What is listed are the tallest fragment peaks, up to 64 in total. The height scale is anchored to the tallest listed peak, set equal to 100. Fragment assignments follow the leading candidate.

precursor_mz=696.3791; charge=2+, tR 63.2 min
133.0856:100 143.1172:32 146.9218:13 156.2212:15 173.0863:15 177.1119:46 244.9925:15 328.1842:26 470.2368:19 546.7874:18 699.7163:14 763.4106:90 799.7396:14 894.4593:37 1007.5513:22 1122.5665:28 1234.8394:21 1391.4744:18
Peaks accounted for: y7 at 763.4106; y8 +M at 894.4593; y9 +L at 1007.5513; y10 +D at 1122.5665; a2 at 143.1172; internal IVD at 328.1842
Peptide matches: {"GIVDLMPAMVAFK": "90%"}
Modifications: none
Elemental formula: C64H106N14O16S2
Error: +6.0 ppm
Explained intensity: 43%
Bonds covered: 4 of 12
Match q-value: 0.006
From protein: Helicase ATP-binding domain-containing protein (drh-3, Q93413)
Residues: 691-703
Organism: Caenorhabditis elegans
Stretches of unproven order: G1-V3, P7-K13

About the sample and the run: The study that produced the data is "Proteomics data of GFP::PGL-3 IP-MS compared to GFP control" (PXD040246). Taxon: Caenorhabditis elegans. The sample: material: embryos; treatment: heat stress (26 °C); extract: GFP-Trap immunoprecipitation. Digestion enzyme: trypsin. Recorded with HCD fragmentation (instrument: Orbitrap Exploris 480).